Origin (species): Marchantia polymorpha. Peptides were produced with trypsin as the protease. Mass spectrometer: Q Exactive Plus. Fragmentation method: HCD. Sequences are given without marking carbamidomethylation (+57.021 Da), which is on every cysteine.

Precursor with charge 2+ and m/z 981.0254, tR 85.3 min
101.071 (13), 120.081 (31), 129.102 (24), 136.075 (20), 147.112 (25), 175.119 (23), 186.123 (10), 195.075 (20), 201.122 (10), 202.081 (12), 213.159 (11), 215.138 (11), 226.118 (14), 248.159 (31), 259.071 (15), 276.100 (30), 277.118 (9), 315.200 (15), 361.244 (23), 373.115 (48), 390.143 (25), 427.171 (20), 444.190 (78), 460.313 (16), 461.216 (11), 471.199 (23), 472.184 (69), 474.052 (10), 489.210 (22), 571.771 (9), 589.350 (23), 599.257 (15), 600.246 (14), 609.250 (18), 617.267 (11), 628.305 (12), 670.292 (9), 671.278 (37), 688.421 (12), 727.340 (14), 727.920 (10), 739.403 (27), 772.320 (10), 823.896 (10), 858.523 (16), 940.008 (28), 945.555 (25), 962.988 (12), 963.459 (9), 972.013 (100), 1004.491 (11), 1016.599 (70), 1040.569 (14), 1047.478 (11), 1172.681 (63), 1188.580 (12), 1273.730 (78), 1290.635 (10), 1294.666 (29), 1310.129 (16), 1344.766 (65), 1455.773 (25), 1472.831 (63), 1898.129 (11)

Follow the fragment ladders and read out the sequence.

Precursor (2+) at m/z 981.0254: neutral mass 1960.036 Da.

y ladder, starting at 19.018 for water plus a proton, read from the C-terminus:
y1 147.112: +128.094 = K
y2 248.159: +101.047 = T
y3 361.244: +113.085 = L/I
y4 460.313: +99.069 = V
y5 589.350: +129.037 = E
y6 688.421: +99.071 = V
y8 858.523: +170.102 = a gap that could be A + V, or G + L/I
y9 945.555: +87.032 = S
y10 1016.599: +71.044 = A
y ion 1172.681: +156.082 = a gap that could be R, or G + V
y ion 1273.730: +101.049 = T
y ion 1344.766: +71.036 = A
y ion 1472.831: +128.065 = Q
From the last y ion to the whole peptide (MH+): 488.21 = residues left unassigned

b-ion series, N-terminus onward, starting at 1.007 (a proton):
b2 276.100: +275.093 = a gap that could be M(+15.99) + Q
b3 390.143: +114.043 = N
b4 489.210: +99.067 = V
b5 617.267: +128.057 = Q

Partial sequence: <275.093>NVQAT<156.082>AS<170.102>VEVLTK. Leu and Ile weigh the same, so both are written L.

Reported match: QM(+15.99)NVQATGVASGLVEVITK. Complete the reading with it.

Gap 275.093 -> QM(+15.99) (275.094)
Gap 156.082 -> GV (156.090)
Gap 170.102 -> GL (170.106)
The peptide's calculated mass is 1960.030 Da.

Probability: 0.99
Peak assignments:
y1+ 147.112
y2+ 248.159
y3+ 361.244
y4+ 460.313
y5+ 589.350
y6+ 688.421
y8+ 858.523
y9+ 945.555
y10+ 1016.599
y12+ 1172.681
y13+ 1273.730
y14+ 1344.766
y15+ 1472.831
b2+ 276.100
b3+ 390.143
b4+ 489.210
b5+ 617.267
y1-H2O+ 129.102
b2-NH3+ 259.071
b3-NH3+ 373.115
b4-H2O+ 471.199
b4-NH3+ 472.184
b5-H2O+ 599.257
b5-NH3+ 600.246
b6-H2O+ 670.292
b6-NH3+ 671.278
b7-NH3+ 772.320
a1+ 101.071
a4+ 461.216
parent-H2O++ 972.013
internal LV 213.159
internal IT 215.138